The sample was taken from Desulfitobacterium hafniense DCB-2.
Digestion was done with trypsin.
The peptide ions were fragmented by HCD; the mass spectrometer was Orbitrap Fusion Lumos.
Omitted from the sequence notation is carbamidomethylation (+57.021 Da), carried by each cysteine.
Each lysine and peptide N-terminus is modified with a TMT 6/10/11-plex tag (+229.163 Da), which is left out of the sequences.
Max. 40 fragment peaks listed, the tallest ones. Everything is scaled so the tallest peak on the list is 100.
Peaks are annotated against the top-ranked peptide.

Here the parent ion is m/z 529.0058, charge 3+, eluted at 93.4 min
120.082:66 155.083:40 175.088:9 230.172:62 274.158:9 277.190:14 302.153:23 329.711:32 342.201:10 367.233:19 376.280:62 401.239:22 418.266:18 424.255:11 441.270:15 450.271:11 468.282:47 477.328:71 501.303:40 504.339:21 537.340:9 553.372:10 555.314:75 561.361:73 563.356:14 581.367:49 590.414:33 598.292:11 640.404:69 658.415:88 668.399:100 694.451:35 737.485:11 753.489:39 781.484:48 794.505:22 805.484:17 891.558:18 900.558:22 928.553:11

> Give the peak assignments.
376.280 (y1 +K), 477.328 (y2 +T), 590.414 (y3 +L), 737.485 (y4 +F), 794.505 (y5 +G), 891.558 (y6 +P), 367.233 (b1 +H), 468.282 (b2 +T), 581.367 (b3 +I), 694.451 (b4 +I), 450.271 (b2-H2O), 563.356 (b3-H2O), 553.372 (a3), 302.153 (PGF internal), 120.082 (imm(F)), 230.172 (intact tag)

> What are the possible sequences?
  HTIIPGFLTK | 0.99

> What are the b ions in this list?
b1, b2, b3 and b4.